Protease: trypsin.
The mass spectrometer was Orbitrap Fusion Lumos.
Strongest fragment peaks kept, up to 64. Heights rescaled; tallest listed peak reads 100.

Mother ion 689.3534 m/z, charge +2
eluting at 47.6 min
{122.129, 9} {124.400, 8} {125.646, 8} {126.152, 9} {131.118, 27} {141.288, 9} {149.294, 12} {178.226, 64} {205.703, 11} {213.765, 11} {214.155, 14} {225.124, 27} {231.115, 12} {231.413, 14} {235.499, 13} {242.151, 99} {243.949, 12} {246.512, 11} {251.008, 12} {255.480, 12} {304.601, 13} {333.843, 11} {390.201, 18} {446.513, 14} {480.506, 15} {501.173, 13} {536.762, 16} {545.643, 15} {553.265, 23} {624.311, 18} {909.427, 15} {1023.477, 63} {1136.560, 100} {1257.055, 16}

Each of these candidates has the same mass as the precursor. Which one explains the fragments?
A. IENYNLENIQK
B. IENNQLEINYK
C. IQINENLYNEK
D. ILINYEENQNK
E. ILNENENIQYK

Candidate C, IQINENLYNEK. Matched ions (b and y): 0 for A, 0 for B, 6 for C, 0 for D and 0 for E.

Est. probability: 99%
Fragment assignments: 214.16: a2 | 225.12: b2-NH3 | 242.15: b2 | 390.20: y3 | 553.27: y4 | 909.43: y7 | 1023.48: y8 | 1136.56: y9